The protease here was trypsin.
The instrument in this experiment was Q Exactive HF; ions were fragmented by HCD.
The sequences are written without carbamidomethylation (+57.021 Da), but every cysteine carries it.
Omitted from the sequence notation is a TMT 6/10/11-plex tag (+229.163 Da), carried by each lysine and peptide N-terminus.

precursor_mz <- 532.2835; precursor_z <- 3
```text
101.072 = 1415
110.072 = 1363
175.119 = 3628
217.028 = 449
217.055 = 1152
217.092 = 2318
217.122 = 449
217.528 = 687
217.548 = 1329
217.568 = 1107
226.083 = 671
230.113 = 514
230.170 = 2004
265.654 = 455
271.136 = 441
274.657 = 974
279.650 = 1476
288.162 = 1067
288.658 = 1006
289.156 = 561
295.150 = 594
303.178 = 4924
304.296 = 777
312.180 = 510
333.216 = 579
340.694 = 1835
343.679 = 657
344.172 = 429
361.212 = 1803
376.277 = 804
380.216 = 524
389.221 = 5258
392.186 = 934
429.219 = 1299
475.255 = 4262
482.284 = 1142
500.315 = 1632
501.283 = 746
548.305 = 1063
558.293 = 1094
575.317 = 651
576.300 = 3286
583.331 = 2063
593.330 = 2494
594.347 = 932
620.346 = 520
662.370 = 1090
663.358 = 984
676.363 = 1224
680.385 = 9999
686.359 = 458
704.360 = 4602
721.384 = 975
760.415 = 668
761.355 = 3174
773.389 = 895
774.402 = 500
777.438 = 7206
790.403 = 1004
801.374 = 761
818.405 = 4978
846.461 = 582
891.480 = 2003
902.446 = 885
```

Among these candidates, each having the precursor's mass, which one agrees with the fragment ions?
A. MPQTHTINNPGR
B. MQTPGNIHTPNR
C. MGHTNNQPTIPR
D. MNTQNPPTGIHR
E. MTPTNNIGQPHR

Result: D, MNTQNPPTGIHR. Matching the b and y ions to the spectrum gives 2 for A, 3 for B, 2 for C, 14 for D and 4 for E.

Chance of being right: 0.99
Peak annotations:
y1+: 175.12
y2+: 312.18
y4+: 482.28
y5+: 583.33
y6+: 680.39
y6++: 340.69
y7+: 777.44
y7++: 389.22
y8+: 891.48
b1+: 361.21
b2+: 475.26
b3+: 576.30
b4+: 704.36
b5+: 818.41
y2-NH3+: 295.15
y6-H2O+: 662.37
y6-NH3+: 663.36
y7-NH3+: 760.42
y7-H2O++: 380.22
b3-H2O+: 558.29
b5-NH3+: 801.37
a1+: 333.22
a3+: 548.31
a4+: 676.36
a5+: 790.40
int TQ: 230.11
imm Q: 101.07
imm H: 110.07
tag ion: 230.17